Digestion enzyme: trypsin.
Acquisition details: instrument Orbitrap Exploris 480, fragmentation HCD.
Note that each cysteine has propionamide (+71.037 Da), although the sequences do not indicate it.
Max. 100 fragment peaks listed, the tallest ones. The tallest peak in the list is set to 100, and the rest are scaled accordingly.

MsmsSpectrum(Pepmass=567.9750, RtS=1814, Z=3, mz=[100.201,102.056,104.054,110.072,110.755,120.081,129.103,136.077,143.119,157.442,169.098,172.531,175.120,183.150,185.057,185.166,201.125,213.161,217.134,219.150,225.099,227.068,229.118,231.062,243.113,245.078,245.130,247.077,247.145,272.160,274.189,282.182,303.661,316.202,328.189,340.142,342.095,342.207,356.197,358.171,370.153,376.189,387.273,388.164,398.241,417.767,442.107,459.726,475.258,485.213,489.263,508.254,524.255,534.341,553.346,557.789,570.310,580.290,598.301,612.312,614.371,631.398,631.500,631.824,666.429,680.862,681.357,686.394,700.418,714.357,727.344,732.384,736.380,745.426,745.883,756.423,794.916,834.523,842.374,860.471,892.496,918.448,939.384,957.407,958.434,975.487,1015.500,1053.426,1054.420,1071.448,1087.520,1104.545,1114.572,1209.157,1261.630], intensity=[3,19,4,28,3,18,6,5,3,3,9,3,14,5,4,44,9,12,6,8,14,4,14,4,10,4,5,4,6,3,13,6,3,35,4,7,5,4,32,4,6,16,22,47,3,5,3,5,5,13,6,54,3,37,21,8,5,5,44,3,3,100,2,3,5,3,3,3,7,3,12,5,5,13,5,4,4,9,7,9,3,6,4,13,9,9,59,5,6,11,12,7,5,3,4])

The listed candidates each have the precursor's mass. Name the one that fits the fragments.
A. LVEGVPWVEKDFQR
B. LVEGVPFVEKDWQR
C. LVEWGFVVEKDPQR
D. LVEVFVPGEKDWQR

Result: D, LVEVFVPGEKDWQR. How many b and y ions does each candidate match? 5 for A, 8 for B, 6 for C and 15 for D.

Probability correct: 0.99
Fragment assignments: E immonium 102.056 | F immonium 120.081 | y1 175.120 | a2 185.166 | b2 213.161 | y3^2 245.130 | VEV internal 328.189 | b3 342.207 | EVF internal 376.189 | y7^2 459.726 | VEVF internal 475.258 | y3 489.263 | y8^2 508.254 | y9^2 557.789 | y11^2 680.862 | y11^2 isotope 681.357 | y5 732.384 | y12-18^2 736.380 | y13^2 794.916 | y7 918.448 | y8 1015.500 | y9 1114.572 | y10 1261.630